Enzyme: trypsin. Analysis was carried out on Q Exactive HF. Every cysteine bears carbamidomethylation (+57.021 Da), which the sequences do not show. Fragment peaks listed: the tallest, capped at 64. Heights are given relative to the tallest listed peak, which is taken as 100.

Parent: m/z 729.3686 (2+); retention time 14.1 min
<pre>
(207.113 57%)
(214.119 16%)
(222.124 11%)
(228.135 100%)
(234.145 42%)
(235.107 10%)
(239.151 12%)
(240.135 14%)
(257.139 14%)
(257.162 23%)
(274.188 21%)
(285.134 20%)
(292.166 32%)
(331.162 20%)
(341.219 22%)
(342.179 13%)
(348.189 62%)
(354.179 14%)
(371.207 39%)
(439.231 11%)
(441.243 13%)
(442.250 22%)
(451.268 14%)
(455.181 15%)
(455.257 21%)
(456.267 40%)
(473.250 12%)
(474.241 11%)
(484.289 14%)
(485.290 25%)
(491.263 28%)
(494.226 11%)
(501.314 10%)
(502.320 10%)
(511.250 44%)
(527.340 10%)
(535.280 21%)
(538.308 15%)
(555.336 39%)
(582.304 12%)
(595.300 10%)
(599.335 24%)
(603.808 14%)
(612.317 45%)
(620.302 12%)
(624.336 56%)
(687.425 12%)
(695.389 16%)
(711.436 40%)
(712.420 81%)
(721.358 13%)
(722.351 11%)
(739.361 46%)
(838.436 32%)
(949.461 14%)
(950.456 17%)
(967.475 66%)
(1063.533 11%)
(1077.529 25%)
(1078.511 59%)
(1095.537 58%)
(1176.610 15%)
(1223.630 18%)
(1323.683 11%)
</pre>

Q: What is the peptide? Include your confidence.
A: AYKQEVDLYNSK
How sure: 99%
Could also be: -

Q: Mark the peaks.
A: 234.145: y2+, 348.189: y3+, 511.250: y4+, 624.336: y5+, 739.361: y6+, 838.436: y7+, 967.475: y8+, 1095.537: y9+, 1223.630: y10+, 612.317: y10++, 235.107: b2+, 491.263: b4+, 620.302: b5+, 474.241: b8++, 331.162: y3-NH3+, 494.226: y4-NH3+, 721.358: y6-H2O+, 949.461: y8-H2O+, 950.456: y8-NH3+, 1077.529: y9-H2O+, 1078.511: y9-NH3+, 603.808: y10-NH3++, 473.250: b4-H2O+, 207.113: a2+, 257.162: internal-KQ, 292.166: internal-YK

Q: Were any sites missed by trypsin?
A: The count is 1, after K3.

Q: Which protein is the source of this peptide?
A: Arylphorin (LOC113516268, Q24995), residues 352 to 363 (shared; other genes: 1).

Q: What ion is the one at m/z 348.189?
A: m/z 348.189 is assigned as y3+, that is, the last 3 residues (NSK), charge 1+.

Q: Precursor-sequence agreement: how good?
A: m/z calculated: 729.3672. Resulting error: +1.9 ppm.